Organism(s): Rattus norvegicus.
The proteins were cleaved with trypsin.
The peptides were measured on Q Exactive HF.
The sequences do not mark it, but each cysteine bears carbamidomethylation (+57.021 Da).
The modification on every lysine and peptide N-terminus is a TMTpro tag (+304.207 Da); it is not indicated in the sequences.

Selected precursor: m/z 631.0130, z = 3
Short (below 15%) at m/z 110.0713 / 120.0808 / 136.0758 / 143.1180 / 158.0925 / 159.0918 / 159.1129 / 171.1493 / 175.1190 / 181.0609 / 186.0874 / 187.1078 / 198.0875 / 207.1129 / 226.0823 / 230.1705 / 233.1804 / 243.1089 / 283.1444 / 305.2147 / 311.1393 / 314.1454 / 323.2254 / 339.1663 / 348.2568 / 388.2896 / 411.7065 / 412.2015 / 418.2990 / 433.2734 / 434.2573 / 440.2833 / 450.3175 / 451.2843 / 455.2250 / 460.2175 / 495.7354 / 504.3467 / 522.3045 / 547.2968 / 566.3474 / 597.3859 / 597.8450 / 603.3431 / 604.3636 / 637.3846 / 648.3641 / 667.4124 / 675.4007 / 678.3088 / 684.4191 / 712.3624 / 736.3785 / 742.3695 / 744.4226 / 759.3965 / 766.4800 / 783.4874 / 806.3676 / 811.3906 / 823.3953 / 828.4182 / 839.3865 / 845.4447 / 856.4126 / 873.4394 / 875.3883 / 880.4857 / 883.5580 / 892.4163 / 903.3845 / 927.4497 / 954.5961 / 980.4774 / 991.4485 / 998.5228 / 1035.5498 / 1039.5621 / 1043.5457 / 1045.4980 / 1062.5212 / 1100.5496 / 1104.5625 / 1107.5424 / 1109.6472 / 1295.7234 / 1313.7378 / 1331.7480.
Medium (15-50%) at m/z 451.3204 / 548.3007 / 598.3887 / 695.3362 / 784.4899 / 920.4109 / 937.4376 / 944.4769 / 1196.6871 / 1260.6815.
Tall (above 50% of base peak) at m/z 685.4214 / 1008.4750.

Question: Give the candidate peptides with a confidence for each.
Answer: ENM[Oxidation]QNAVVSFK
Confidence: almost certain, 99%
Also possible: none close

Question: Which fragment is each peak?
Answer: 120.0808: F immonium; 158.0925: NA-CO internal; 159.1129: VS-CO internal; 186.0874: NA internal; 187.1078: VS internal; 243.1089: QN internal; 305.2147: intact tag; 314.1454: QNA internal; 433.2734: y5-H2O++; 434.2573: b1; 451.3204: y1; 548.3007: b2; 598.3887: y2; 667.4124: y3-H2O; 678.3088: b3-NH3; 685.4214: y3; 695.3362: b3; 759.3965: b4-CH4SO; 766.4800: y4-H2O; 784.4899: y4; 806.3676: b4-NH3; 823.3953: b4; 873.4394: b5-CH4SO; 883.5580: y5; 920.4109: b5-NH3; 937.4376: b5; 944.4769: b6-CH4SO; 954.5961: y6; 980.4774: a6; 991.4485: b6-NH3; 1008.4750: b6; 1043.5457: b7-CH4SO; 1107.5424: b7; 1196.6871: y8

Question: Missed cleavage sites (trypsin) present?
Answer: Zero.

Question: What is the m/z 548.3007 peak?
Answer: Identity of m/z 548.3007: b2 - the first 2 residues (EN), charge 1+.

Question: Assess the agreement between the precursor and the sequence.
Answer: Calculation gives m/z 631.0128, hence an error of +0.3 ppm.

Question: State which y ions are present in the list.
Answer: y1, y2, y3, y4, y5, y6 and y8.